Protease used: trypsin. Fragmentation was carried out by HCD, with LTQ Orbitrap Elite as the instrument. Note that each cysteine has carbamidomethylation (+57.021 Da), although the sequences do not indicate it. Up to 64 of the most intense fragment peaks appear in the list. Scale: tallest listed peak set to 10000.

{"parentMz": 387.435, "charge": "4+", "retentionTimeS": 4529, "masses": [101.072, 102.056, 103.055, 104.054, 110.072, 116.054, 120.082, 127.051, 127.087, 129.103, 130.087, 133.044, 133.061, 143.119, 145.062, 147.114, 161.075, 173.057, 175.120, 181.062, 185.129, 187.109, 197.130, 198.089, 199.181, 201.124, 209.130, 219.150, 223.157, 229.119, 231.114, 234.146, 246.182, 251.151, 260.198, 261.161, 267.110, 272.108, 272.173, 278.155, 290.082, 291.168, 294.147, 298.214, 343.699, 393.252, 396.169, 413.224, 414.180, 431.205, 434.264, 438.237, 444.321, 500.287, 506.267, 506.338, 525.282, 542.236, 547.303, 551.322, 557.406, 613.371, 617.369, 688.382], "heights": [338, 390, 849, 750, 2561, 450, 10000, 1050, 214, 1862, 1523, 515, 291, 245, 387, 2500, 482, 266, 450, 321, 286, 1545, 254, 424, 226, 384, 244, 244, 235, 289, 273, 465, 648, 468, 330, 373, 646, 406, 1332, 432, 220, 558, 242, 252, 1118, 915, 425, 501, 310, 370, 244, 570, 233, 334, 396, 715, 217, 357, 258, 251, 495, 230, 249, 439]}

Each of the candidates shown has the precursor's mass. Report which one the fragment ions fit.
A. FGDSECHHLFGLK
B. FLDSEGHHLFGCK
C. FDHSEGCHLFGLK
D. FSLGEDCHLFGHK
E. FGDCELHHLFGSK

Candidate E. b and y ions with a match: 3 for A, 2 for B, 2 for C, 1 for D and 7 for E.

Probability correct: 0.99
Fragment assignments: 102.056 imm(E); 110.072 imm(H); 120.082 imm(F); 127.051 int(GS-H2O); 129.103 y1-H2O; 130.087 y1-NH3; 133.044 imm(C(cam)); 145.062 int(GS); 147.114 y1; 173.057 int(GD); 223.157 int(LH-CO); 234.146 y2; 251.151 int(LH); 261.161 int(LF); 290.082 int(CE); 291.168 y3; 413.224 y7²⁺; 438.237 y4; 525.282 y9-H2O²⁺; 551.322 y5; 688.382 y6